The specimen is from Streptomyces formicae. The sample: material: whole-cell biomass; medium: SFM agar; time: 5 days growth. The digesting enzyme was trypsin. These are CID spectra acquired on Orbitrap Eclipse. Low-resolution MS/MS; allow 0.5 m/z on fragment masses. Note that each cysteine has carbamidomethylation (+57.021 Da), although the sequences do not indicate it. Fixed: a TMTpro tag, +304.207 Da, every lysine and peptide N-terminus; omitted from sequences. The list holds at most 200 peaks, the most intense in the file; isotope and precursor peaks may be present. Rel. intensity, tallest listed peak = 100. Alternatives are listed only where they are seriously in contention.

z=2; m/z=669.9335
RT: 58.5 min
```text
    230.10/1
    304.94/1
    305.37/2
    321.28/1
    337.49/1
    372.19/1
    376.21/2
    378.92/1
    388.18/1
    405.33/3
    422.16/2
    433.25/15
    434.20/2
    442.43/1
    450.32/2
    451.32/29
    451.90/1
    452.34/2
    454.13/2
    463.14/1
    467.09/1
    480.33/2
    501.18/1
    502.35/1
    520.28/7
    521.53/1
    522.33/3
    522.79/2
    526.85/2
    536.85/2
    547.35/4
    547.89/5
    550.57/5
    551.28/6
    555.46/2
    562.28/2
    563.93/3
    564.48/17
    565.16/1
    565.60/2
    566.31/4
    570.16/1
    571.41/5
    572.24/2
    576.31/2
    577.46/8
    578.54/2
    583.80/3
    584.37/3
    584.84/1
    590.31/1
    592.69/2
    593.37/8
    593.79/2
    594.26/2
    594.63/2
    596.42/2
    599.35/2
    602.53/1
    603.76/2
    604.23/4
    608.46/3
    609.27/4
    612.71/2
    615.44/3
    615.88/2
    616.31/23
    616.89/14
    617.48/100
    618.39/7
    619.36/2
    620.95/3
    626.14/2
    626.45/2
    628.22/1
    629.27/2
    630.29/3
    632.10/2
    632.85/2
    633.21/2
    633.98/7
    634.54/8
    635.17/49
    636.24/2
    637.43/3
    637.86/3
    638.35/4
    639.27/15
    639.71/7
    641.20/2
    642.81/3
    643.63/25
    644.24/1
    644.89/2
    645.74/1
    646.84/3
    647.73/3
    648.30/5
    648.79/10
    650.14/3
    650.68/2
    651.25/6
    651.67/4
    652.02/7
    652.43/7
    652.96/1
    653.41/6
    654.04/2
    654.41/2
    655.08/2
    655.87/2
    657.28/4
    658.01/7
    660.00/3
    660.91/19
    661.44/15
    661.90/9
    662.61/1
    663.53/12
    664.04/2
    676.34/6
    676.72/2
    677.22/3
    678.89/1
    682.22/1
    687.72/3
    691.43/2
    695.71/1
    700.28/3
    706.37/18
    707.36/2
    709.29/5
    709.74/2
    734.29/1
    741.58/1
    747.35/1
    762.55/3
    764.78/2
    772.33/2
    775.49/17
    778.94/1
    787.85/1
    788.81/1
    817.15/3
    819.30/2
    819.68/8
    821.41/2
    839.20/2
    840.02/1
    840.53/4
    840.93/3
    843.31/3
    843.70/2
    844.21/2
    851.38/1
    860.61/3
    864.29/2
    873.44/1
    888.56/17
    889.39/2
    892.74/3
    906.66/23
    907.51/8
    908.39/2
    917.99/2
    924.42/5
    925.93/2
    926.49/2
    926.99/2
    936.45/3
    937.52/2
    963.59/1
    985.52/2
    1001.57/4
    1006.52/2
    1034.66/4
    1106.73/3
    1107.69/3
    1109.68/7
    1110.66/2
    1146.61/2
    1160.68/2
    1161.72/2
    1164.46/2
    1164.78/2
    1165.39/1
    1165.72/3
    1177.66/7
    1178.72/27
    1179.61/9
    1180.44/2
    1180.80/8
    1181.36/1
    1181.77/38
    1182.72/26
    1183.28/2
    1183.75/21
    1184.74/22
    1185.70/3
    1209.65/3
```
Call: QSGVVLK
Conf.: 98%
Formula: C48[13C]14H109N11[15N]4O16
Theoretical neutral mass: 1337.8528 Da
Cleavages seen: 6 of 6
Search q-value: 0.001
Measured neutral mass: 1337.852 Da
Ion assignments:
- a1, 405.33
- b1, 433.25
- b1 M+1, 434.20
- y1, 451.32
- b2, 520.28
- y2, 564.48
- b3, 577.46
- b3 M+1, 578.54
- precursor-18(2+), 660.91
- y3, 663.53
- b4, 676.34
- y4, 762.55
- b5, 775.49
- y5, 819.68
- b6, 888.56
- b6 M+1, 889.39
- y6, 906.66
- y6 M+1, 907.51